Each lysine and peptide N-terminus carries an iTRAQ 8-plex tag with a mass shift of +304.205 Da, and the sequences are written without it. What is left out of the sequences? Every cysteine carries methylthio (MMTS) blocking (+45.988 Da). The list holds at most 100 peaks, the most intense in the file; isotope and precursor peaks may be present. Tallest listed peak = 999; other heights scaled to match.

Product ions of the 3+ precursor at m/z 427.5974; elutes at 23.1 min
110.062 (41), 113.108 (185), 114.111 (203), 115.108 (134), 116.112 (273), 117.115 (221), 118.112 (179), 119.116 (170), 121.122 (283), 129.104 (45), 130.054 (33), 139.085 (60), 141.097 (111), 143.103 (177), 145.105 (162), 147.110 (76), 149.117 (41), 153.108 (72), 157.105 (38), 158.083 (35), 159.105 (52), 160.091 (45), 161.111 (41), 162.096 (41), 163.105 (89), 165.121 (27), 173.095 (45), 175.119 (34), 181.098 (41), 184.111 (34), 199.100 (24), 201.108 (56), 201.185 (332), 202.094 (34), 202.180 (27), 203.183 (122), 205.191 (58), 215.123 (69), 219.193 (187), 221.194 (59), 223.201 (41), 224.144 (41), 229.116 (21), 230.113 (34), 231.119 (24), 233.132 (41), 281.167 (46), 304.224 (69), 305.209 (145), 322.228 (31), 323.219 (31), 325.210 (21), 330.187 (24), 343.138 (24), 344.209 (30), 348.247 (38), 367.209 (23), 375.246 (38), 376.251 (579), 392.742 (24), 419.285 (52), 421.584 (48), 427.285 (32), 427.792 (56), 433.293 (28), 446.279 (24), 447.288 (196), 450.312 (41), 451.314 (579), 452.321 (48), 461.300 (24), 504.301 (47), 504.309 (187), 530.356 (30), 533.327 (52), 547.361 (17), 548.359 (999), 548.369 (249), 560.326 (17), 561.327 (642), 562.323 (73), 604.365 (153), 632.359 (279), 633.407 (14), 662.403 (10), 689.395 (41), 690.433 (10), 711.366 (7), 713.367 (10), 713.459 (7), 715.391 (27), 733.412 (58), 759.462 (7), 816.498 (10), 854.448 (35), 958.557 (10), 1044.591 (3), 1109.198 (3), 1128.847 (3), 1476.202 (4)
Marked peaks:
m/z 561.33: b4
m/z 376.25: b1
m/z 451.31: y1
m/z 121.12: reporter ion
m/z 632.36: b5
m/z 116.11: reporter ion
m/z 548.37: y2
m/z 117.12: reporter ion
m/z 114.11: reporter ion
m/z 447.29: b2
m/z 504.31: b3
m/z 113.11: reporter ion
m/z 118.11: reporter ion
m/z 119.12: reporter ion
m/z 305.21: cleaved tag
m/z 115.11: reporter ion
m/z 733.41: b6
m/z 419.29: a2
m/z 452.32: y1 M+1
m/z 348.25: a1
m/z 230.11: GAT internal
m/z 530.36: y2-H2O
m/z 715.39: b6-H2O
m/z 325.21: y3(2+)
m/z 816.50: y6-H2O
m/z 759.46: y5-H2O
Top hit: AAGGATPK
Confidence: almost certain, 99%
Formula: C42[13C]14H97N15[15N]2O16 | Precursor error: -0.5 ppm | Backbone bonds with an ion: 7 of 7 | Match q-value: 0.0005 | From protein: Histone H1.2 (H1-2, P16403) | Protein positions: 141-148 | Neutral mass: 1279.770 Da

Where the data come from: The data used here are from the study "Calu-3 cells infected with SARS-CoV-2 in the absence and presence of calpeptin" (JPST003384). Organism of origin: Homo sapiens. Sample details: strain: Calu-3; material: cells. Proteins were proteolysed with trypsin. Instrument used: TripleTOF 5600.